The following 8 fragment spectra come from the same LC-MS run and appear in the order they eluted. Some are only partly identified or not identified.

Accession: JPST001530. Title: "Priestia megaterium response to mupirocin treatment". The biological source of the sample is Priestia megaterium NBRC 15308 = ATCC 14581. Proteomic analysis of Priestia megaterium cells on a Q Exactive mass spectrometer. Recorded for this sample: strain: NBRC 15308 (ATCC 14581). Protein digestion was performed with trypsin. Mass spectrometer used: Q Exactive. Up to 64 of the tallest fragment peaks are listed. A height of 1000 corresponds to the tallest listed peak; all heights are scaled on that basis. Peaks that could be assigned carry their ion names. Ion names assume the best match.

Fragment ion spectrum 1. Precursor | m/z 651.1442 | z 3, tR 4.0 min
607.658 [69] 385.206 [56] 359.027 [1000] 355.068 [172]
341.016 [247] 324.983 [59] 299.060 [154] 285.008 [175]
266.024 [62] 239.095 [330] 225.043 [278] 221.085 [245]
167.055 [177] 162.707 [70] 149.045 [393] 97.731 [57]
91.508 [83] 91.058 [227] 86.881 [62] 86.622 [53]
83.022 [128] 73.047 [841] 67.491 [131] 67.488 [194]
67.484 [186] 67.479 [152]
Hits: unknown

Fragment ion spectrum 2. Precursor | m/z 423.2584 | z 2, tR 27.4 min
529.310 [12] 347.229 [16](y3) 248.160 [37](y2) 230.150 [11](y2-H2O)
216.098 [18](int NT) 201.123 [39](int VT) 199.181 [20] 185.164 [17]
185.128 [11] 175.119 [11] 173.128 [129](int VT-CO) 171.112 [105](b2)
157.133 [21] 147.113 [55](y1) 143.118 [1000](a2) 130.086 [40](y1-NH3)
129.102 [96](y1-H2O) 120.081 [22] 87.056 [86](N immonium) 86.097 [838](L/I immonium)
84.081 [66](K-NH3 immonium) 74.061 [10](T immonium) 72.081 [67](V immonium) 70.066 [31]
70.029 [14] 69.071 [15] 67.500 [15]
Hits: {"GLNTLVTK": "possible"}

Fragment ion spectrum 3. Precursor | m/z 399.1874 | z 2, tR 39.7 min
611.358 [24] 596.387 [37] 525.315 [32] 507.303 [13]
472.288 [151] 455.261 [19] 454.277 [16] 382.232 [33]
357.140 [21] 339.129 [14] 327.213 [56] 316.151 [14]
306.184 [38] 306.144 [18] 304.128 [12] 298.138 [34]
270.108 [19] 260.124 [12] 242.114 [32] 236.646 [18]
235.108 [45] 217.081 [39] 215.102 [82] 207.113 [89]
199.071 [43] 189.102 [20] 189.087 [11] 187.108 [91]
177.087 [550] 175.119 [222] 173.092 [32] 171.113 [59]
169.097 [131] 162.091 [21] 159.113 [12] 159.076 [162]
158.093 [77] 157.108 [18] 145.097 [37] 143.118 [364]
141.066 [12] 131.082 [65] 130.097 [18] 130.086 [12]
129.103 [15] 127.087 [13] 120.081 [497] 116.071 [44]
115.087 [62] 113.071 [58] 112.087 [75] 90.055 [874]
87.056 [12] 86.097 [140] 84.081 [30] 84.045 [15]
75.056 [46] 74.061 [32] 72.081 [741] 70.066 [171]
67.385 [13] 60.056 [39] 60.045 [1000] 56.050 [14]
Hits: unidentified

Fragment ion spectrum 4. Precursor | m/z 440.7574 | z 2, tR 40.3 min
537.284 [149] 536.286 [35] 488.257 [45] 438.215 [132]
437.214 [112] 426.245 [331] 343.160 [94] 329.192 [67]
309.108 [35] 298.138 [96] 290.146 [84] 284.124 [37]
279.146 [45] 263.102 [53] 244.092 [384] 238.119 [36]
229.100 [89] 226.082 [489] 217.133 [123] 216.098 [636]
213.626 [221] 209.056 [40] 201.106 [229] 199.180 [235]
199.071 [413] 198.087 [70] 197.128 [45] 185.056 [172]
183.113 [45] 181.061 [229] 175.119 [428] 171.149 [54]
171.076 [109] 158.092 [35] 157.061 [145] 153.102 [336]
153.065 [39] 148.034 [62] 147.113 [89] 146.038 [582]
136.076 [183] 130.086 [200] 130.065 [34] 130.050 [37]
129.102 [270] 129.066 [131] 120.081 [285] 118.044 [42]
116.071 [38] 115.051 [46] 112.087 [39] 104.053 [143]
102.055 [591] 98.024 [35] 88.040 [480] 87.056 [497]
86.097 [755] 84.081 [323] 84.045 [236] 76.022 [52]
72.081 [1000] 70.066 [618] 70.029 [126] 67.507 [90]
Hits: unknown

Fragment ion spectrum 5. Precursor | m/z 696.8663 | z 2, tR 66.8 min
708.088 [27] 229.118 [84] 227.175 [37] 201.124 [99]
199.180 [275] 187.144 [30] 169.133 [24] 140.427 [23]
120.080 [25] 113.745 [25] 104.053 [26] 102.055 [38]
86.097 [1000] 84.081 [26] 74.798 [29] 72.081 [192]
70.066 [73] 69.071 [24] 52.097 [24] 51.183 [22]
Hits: no reliable match

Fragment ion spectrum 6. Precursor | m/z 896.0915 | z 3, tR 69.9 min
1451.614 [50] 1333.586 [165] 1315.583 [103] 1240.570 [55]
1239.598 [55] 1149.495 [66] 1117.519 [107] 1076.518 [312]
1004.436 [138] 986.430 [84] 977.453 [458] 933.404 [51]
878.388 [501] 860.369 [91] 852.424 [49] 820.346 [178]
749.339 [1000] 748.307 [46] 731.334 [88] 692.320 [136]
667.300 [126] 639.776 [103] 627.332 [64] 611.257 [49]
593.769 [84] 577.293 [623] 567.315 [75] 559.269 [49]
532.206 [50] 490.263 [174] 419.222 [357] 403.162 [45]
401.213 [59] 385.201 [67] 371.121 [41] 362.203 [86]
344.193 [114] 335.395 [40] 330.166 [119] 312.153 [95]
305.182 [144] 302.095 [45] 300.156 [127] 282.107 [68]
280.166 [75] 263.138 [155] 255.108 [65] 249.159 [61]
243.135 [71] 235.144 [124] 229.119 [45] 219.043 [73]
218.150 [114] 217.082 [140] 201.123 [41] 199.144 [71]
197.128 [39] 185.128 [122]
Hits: not identified

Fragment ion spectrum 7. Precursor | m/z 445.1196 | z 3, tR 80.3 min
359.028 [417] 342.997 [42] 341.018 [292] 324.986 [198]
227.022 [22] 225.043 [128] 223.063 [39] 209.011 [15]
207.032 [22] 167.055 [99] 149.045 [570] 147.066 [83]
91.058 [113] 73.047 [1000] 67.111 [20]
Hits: not identified

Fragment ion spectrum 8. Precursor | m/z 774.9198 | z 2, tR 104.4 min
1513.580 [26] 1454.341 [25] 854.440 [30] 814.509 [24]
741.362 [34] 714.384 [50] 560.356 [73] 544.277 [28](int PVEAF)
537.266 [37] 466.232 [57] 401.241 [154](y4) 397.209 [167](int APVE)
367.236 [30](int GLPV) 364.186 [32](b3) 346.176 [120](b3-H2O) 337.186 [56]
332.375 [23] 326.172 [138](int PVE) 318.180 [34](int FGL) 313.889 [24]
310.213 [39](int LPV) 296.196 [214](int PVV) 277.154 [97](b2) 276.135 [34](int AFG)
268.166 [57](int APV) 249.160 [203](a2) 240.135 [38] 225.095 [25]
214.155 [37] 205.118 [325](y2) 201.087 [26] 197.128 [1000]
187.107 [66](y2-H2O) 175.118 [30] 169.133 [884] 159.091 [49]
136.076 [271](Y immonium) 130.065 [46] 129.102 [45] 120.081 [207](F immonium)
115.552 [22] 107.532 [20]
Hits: {"LYSAPVEAFGLPVVS": "likely"}